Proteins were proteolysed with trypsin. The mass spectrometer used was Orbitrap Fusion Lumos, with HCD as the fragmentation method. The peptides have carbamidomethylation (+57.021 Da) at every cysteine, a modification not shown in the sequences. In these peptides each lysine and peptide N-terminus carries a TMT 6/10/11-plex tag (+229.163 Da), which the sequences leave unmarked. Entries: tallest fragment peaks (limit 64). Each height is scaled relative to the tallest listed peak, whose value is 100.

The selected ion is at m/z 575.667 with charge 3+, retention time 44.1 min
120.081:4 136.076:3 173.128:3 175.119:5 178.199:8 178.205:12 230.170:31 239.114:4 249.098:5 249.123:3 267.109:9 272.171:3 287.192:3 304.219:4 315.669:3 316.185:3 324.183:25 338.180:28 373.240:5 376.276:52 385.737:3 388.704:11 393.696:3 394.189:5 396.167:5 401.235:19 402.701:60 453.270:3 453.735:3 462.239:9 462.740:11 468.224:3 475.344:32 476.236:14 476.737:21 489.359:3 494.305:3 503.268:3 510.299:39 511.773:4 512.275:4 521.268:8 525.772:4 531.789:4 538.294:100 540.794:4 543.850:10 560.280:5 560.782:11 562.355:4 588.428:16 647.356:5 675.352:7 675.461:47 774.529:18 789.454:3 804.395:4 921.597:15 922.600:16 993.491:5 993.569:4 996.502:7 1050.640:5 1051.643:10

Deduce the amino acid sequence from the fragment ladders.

Precursor at m/z 575.667 and 3+, hence neutral mass 1723.979 Da.

Take water plus a proton (19.018) as the start and read the y series from the C-terminus:
y1 376.276: +357.258 = K(+229.16)
y2 475.344: +99.068 = V
y3 588.428: +113.084 = L/I
y4 675.461: +87.033 = S
y5 774.529: +99.068 = V
y6 921.597: +147.068 = F
y7 1050.640: +129.043 = E
Spacing between the final y ion and MH+: 674.35 = a stretch that the mass alone does not identify

b series, N-terminal residue first, counted from a proton (1.007):
b1 287.192: +286.185 = G with the terminal +229.16
b2 401.235: +114.043 = N
b3 538.294: +137.059 = H
b4 675.352: +137.058 = H
b5 804.395: +129.043 = E

Spectrum assigned to GNHHEFVSLVK (calc. 1723.978 Da). The masses do not tell L from I, so that choice is not read from the ladders.

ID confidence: confident
Labelled peaks: 376.276 y1 | 475.344 y2 | 588.428 y3 | 675.461 y4 | 774.529 y5 | 921.597 y6 | 1050.640 y7 | 287.192 b1 | 401.235 b2 | 538.294 b3 | 675.352 b4 | 338.180 b4²⁺ | 804.395 b5 | 402.701 b5²⁺ | 476.236 b6²⁺ | 525.772 b7²⁺ | 521.268 b3-NH3 | 393.696 b5-H2O²⁺ | 394.189 b5-NH3²⁺ | 560.280 b8-H2O²⁺ | 373.240 a2 | 510.299 a3 | 647.356 a4 | 239.114 internal HE-CO | 249.098 internal HE-H2O | 267.109 internal HE | 120.081 imm. F | 230.170 intact tag | 922.600 y6 iso1